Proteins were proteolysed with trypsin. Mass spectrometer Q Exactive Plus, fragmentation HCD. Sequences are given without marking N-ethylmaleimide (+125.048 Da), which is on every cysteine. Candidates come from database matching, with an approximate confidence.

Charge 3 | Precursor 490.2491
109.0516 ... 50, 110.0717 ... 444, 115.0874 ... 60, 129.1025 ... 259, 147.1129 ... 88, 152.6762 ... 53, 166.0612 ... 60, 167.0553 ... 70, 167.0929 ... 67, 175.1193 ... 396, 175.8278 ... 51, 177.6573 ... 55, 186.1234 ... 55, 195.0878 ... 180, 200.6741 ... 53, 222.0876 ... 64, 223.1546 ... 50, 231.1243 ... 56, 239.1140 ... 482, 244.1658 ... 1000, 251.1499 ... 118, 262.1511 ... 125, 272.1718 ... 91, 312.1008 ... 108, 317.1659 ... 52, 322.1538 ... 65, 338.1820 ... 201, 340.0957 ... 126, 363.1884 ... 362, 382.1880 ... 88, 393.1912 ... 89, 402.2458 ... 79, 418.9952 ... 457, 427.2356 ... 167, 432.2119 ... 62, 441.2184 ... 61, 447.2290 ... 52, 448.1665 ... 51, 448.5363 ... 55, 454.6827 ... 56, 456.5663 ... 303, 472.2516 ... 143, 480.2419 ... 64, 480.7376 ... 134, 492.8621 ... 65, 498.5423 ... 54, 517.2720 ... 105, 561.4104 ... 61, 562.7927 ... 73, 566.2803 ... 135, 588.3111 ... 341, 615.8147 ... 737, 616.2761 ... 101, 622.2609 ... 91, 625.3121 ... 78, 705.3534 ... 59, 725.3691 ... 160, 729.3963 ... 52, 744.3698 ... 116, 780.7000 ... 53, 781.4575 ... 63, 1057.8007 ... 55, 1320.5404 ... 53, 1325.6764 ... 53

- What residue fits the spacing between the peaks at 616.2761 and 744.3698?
  The residue mass of lysine (K) is 128.0950, which matches the gap of 128.0937.

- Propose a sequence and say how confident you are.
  {"THVYDKHADVQR": "99%"}

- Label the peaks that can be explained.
  110.0717 (imm(H)) | 175.1193 (y1) | 239.1140 (b2) | 338.1820 (b3) | 363.1884 (y6++) | 402.2458 (y3) | 427.2356 (y7++) | 432.2119 (b7-H2O++) | 441.2184 (b7++) | 456.5663 (y11+++) | 517.2720 (y4) | 566.2803 (y9++) | 588.3111 (y5) | 615.8147 (y10++) | 616.2761 (b5) | 725.3691 (y6) | 744.3698 (b6)